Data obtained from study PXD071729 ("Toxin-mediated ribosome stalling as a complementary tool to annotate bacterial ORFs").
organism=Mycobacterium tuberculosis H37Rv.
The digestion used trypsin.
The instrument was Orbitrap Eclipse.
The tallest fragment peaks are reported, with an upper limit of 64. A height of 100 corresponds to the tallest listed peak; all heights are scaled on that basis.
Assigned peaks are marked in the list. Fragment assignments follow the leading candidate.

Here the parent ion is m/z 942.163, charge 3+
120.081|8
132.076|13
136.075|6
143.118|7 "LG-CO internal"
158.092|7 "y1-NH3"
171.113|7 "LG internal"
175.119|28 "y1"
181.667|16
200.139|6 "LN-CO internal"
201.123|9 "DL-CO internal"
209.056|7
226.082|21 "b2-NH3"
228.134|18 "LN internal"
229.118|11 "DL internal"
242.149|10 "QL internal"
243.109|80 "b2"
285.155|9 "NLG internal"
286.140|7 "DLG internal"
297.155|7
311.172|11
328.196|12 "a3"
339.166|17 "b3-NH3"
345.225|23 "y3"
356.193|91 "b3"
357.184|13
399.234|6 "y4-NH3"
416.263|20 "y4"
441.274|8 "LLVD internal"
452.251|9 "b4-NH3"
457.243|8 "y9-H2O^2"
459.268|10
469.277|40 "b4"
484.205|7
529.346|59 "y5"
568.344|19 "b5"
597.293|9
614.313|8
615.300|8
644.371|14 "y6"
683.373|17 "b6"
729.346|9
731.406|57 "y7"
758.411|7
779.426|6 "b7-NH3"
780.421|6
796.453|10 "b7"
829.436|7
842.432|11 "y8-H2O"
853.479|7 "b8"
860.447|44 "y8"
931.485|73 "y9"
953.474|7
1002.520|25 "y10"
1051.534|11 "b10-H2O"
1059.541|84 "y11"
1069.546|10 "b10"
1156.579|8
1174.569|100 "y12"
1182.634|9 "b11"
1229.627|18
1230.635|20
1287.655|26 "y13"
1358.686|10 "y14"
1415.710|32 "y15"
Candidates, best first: {"NQLLVDLGSELNLGAIDGAAESDLAGLR": "99%"}
Modified residues: none | Chemical formula: C120H202N34O44 | Calculated mass: 2823.4614 Da | Share of listed intensity explained: 84% | Source protein: Probable fatty acid synthase Fas (Fatty acid synthetase) (fas, P95029) | Species: Mycobacterium tuberculosis | Stretches of unproven order: N1-Q2, S9-E10, N12-L13, G26-L27